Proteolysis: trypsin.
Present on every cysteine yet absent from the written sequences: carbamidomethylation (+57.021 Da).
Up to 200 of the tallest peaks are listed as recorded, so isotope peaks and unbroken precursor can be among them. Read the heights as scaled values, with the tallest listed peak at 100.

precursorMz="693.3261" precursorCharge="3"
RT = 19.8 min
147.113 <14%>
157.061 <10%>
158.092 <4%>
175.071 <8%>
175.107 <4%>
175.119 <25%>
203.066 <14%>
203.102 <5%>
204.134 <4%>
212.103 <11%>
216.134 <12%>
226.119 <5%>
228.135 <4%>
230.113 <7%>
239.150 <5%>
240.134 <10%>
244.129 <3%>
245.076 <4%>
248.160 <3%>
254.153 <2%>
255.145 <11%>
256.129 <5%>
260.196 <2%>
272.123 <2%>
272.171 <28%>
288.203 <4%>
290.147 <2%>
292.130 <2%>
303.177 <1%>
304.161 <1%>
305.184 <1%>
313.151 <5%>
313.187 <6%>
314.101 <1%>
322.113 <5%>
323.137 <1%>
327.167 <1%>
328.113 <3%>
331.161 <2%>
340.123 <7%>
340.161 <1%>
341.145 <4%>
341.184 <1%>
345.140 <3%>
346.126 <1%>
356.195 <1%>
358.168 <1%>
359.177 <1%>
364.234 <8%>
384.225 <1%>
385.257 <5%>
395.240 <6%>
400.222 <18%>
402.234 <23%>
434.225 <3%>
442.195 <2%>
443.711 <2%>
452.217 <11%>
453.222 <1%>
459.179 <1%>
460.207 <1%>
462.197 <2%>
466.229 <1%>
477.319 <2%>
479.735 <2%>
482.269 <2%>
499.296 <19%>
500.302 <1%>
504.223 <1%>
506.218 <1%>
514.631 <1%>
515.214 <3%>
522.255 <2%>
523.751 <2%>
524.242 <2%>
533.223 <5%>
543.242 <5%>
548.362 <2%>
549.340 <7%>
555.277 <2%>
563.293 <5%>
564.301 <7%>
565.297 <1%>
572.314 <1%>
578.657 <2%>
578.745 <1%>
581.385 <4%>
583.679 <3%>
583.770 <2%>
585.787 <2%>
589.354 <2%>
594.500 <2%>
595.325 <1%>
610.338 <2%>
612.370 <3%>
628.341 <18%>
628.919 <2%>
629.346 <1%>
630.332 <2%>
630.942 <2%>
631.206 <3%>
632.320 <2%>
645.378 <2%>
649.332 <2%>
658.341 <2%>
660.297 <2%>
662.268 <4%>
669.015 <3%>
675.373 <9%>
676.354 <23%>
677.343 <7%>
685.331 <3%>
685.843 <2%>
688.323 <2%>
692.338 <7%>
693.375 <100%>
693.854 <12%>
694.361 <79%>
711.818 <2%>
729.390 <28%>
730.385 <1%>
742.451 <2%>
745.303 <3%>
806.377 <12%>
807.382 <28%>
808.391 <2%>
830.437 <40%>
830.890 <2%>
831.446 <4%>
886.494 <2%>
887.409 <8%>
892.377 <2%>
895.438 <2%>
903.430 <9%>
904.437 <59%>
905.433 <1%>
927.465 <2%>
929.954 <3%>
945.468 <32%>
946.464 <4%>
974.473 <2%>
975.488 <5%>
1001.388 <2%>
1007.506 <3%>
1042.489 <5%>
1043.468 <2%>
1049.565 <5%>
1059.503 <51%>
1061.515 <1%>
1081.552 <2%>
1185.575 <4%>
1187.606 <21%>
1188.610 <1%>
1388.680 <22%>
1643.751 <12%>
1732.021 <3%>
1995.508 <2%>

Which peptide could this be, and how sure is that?
SDSKDETQKNDTTENIPR
Match confidence: near certain, 99%
Runners-up: n/a

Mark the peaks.
y9 (1059.503); y7 (830.437); y8 (945.468); y2 (272.171); y6 (729.390); y1 (175.119); y10 (1187.606); y4 (499.296); y5 (628.341); b2 (203.066); y14-NH3 (1643.751); int SK (216.134); int TQ-H2O (212.103); y2-NH3 (255.145); a2 (175.071); int TQ (230.113); b5 (533.223); y9-NH3 (1042.489); y3 (385.257); int TT (203.102); int DSK-H2O (313.151); int DE (245.076); int NI (228.135); y7 isotope (831.446); b6 (662.268); y8 isotope (946.464); int TT-CO (175.107); y1-NH3 (158.092); int DET-H2O (328.113); b5-H2O (515.214); y16-NH3 2+ (929.954); int TEN (345.140); b7-H2O (745.303); int KD (244.129); int DSK (331.161); y8-H2O (927.465); y14 2+ (830.890); y11 2+ (658.341); y11-H2O 2+ (649.332); y4-NH3 (482.269); y5-H2O (610.338); y10-NH3 2+ (585.787); y6-H2O 2+ (356.195); int DET (346.126); int SKDE (460.207); y4 isotope (500.302); y5 isotope (629.346); y10 isotope (1188.610)

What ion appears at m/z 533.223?
mz=533.223; ion=b5; description=the first 5 residues (SDSKD), charge 1+

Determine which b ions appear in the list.
b2, b5 and b6.

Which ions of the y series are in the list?
y1, y2, y3, y4, y5, y6, y7, y8, y9, y10, y11 and y14.